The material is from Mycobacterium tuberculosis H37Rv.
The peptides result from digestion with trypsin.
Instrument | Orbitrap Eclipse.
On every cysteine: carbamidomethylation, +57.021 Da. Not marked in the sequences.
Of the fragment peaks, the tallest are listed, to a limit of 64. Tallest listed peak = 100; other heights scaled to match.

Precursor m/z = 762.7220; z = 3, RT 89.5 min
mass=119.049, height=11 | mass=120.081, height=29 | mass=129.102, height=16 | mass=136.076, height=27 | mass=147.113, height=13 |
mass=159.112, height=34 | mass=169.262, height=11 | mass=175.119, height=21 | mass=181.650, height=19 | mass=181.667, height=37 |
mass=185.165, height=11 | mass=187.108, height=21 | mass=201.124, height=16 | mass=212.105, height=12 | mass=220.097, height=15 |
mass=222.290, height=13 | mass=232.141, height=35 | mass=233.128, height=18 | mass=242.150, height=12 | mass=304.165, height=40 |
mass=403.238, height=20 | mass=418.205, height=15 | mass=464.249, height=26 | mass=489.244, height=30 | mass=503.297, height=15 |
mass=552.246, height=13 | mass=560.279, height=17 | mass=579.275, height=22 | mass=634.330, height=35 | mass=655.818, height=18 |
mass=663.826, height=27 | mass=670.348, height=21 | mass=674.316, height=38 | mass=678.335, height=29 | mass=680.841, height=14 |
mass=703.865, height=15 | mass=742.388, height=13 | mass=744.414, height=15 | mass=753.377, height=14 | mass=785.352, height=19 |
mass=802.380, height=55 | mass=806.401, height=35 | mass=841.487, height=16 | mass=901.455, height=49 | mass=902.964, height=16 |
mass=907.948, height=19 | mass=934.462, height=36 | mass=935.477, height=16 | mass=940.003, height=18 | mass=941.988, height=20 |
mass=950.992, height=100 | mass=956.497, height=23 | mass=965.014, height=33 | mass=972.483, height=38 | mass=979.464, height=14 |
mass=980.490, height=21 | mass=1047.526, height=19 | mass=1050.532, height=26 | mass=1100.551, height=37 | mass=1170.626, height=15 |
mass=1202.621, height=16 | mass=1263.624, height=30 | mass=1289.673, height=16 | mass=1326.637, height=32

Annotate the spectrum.
* 802.380 = y8
* 901.455 = y9
* 304.165 = b3
* 674.316 = y7
* 972.483 = y10
* 1100.551 = y12
* 232.141 = y2
* 1326.637 = y14
* 489.244 = y5
* 120.081 = imm(F)
* 663.826 = y14++
* 175.119 = y1
* 403.238 = b4
* 785.352 = y8-NH3
* 560.279 = y6
* 129.102 = a2
* 418.205 = y4
* 242.150 = internal AAV

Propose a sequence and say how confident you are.
GVFVLAATSNPEGAAVQNAAADGR
Probability: 0.99

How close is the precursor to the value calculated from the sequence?
That is an error of +1.8 ppm, since the calculated m/z is 762.7206.

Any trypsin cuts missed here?
Zero.

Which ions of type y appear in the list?
y1, y2, y4, y5, y6, y7, y8, y9, y10, y12 and y14.

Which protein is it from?
Orotidine 5'-phosphate decarboxylase (pyrF, P9WIU3), residues 145 to 168.